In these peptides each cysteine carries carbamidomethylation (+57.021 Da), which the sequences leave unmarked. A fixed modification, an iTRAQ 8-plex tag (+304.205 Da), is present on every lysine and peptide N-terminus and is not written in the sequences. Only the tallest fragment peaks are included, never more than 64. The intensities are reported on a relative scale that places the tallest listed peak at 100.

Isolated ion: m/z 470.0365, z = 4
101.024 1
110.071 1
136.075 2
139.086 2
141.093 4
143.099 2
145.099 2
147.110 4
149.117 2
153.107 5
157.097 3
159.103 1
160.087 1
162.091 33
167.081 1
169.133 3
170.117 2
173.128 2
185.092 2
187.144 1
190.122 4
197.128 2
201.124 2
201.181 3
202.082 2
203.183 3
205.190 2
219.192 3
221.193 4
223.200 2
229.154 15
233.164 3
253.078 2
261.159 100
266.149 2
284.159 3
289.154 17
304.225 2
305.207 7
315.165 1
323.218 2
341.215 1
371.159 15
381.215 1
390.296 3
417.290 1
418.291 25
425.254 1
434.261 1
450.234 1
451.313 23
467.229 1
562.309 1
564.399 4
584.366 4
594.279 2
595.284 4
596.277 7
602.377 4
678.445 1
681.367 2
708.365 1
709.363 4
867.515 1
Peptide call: LPSPVSLNSNIK, fairly confident
Calculated mass: 1876.1243 Da
Mass error: -4.0 ppm
Intensity explained: 18%
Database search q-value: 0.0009
Order not fixed by the main ion series: P2-S3, P4-S9
Peak annotations: a1 (390.296) | b1 (418.291) | y1 (451.313) | y2 (564.399) | b3-H2O (584.366) | b3 (602.377) | y3 (678.445) | b6-H2O (867.515)

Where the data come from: Sample: Penaeus vannamei. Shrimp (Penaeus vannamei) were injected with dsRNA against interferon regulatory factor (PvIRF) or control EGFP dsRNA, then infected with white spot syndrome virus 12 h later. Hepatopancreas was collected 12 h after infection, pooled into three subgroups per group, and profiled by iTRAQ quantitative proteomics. Recorded for this sample: material: hepatopancreas; treatment: white spot syndrome virus infection; time: 12 h post infection. The peptides come from proteins digested with trypsin. Instrument: Q Exactive HF.